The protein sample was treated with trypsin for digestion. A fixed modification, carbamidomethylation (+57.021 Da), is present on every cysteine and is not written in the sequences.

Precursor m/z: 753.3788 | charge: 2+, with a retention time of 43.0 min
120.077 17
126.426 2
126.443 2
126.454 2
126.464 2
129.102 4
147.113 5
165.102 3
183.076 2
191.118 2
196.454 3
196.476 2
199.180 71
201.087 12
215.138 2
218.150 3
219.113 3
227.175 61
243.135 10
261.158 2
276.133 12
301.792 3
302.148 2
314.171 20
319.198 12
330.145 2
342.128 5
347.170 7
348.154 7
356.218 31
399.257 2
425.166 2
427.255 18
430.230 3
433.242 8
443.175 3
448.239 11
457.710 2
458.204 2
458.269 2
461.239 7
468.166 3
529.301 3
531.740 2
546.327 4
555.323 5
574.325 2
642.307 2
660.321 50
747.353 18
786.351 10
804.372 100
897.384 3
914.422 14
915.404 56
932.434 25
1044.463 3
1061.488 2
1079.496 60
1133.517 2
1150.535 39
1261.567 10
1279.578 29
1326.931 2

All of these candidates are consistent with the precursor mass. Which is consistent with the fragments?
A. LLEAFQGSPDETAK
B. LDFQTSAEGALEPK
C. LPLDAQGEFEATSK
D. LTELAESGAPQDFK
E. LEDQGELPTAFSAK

Which one? A, LLEAFQGSPDETAK.

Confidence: near certain
Fragment ions: 129.102 y1-H2O, 147.113 y1, 183.076 int(EA-H2O), 191.118 int(AF-CO), 199.180 a2, 201.087 int(EA), 215.138 int(LE-CO), 218.150 y2, 219.113 int(AF), 227.175 b2, 243.135 int(LE), 276.133 int(FQ), 314.171 int(LEA), 319.198 y3, 330.145 int(EAF-H2O), 342.128 int(PDE), 347.170 int(AFQ), 348.154 int(EAF), 356.218 b3, 399.257 a4, 427.255 b4, 430.230 y4-H2O, 443.175 int(PDET), 448.239 y4, 457.710 y9-H2O(2+), 458.204 y9-NH3(2+), 461.239 int(LEAF), 531.740 y10-NH3(2+), 546.327 a5, 574.325 b5, 642.307 y6-H2O, 660.321 y6, 747.353 y7, 804.372 y8, 914.422 y9-H2O, 915.404 y9-NH3, 932.434 y9, 1061.488 y10-H2O, 1079.496 y10, 1133.517 y11-NH3, 1150.535 y11, 1261.567 y12-H2O, 1279.578 y12